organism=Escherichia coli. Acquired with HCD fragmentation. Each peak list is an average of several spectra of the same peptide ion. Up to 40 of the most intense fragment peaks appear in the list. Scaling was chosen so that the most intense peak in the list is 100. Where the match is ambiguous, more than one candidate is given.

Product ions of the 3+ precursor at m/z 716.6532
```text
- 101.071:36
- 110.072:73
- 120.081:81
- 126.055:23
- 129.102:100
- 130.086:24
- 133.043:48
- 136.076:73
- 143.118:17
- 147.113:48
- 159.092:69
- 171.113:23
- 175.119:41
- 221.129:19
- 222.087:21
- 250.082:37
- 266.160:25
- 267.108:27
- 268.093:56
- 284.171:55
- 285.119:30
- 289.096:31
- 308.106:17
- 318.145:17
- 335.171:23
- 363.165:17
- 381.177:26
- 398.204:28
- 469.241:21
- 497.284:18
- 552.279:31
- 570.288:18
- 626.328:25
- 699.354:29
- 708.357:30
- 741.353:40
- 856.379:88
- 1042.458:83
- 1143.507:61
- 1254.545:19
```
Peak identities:
mz,ion
147.11,y1
284.17,y2
497.28,y4
626.33,y5
741.35,y6
856.38,y7
1042.46,y8
1143.51,y9
285.12,b2
398.20,b3
469.24,b4
570.29,b5
129.10,y1-H2O
130.09,y1-NH3
266.16,y2-H2O
1254.55,y10-NH3
267.11,b2-H2O
268.09,b2-NH3
381.18,b3-NH3
552.28,b5-H2O
289.10,internal-C[Carbamidomethyl]Q
308.11,internal-FC[Carbamidomethyl]
101.07,imm Q
110.07,imm H
120.08,imm F
133.04,imm C(cam)
159.09,imm W
Proposed sequence: [Acetyl]-QNLATFC[Carbamidomethyl]QTWDDENVHK
Assignment confidence: firm
Modifications: acetylation on the N-terminus and carbamidomethylation on C7; Formula: C92H134N26O32S; Monoisotopic mass: 2146.9378 Da; Share of listed intensity explained: 76%; Backbone bonds with an ion: 12 of 16; Stretches of unproven order: Q1-N2, F6-Q8, N14-V15